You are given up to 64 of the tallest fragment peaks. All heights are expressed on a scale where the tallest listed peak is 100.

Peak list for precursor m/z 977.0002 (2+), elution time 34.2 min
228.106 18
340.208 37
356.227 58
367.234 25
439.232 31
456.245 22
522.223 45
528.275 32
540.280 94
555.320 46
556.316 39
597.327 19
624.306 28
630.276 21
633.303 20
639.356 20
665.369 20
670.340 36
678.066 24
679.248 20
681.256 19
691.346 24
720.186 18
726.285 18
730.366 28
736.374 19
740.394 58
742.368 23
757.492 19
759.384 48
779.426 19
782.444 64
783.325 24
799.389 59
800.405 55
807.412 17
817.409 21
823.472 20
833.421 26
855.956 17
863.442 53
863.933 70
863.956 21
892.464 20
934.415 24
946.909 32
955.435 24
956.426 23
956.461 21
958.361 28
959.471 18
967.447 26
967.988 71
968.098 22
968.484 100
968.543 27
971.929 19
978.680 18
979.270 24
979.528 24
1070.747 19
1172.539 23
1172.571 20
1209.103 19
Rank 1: NIKPTEVTNTDTVTTYR
P(correct): 99%
Monoisotopic mass: 1951.9851 Da
Precursor mass error: +0.4 ppm
Bond coverage: 8 of 16
Observed mass: 1951.986 Da
Order not shown by the fragments: N1-I2, P4-V7, T8-N9, T10-D11, T15-R17
Ions assigned:
ion	m/z
y3	439.23
y4	540.28
y5	639.36
y6	740.39
y8	956.46
y14++	799.39
y15++	863.44
b3	356.23
b7	782.44
y12-H2O++	691.35
b6-H2O	665.37
b9-H2O	979.53
precursor-H2O++	967.99
precursor-NH3++	968.48
int(KPTE)	456.25

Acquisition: In terms of species, the sample is from Adineta vaga. The sample: material: whole animal soluble protein extract. Enzyme used for proteolysis: trypsin. Instrument used: timsTOF Pro.